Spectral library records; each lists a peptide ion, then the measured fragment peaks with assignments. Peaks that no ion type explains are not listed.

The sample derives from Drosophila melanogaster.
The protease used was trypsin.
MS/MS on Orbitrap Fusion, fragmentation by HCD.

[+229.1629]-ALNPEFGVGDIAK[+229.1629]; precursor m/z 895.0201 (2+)
120.081	110	imm(F)
230.169	999	tag ion
273.212	149	a1
301.207	367	b1
376.275	421	y1
414.292	262	b2
447.313	234	y2
500.339	91	a3
528.333	521	b3
560.396	135	y3
732.442	117	y5
754.428	117	b5
888.535	158	y7
958.521	92	b7
1035.603	159	y8
1229.637	111	b10
1261.702	119	y10
Chance of being right: 99%

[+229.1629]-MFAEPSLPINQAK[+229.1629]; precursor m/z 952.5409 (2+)
230.170	999	tag ion
333.215	213	a1
361.210	556	b1
376.276	405	y1
447.312	240	y2
480.283	184	a2
508.280	290	b2
575.371	215	y3
579.315	421	b3
680.365	254	a4
689.413	312	y4
708.356	335	b4
892.443	190	b6
899.552	518	y6
1005.530	160	b7
1196.724	200	y9
Chance of being right: 99%

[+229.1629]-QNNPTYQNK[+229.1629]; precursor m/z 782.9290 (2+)
136.075	33	imm(Y)
212.102	37	int. NP
230.170	999	tag ion
330.233	192	a1
358.228	301	b1
376.275	197	y1
444.276	74	a2
472.271	252	b2
473.295	29	y2-NH3
490.230	27	int. PTYQ
490.318	222	y2
558.319	219	a3
569.287	52	b3-NH3
586.314	433	b3
601.350	65	y3-NH3
618.377	223	y3
683.363	39	b4
766.402	31	b5-H2O
773.919	26	parent-H2O²⁺
774.414	265	parent-NH3²⁺
882.486	74	y5
919.483	89	a6
929.465	28	b6-H2O
947.477	111	b6
961.529	34	y6-H2O
962.516	53	y6-NH3
979.540	481	y6
1047.542	27	a7
1075.535	100	b7
1076.555	26	y7-NH3
1093.583	104	y7
1189.578	48	b8
1207.622	116	y8
Chance of being right: 99%

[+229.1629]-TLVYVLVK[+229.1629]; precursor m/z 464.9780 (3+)
136.076	817	imm(Y)
213.160	119	int. LV
230.170	171	tag ion
331.218	154	b1
376.275	966	y1
444.301	622	b2
475.344	847	y2
515.374	259	a3
543.370	999	b3
588.429	356	y3
678.436	123	a4
706.431	638	b4
805.500	193	b5
Chance of being right: 99%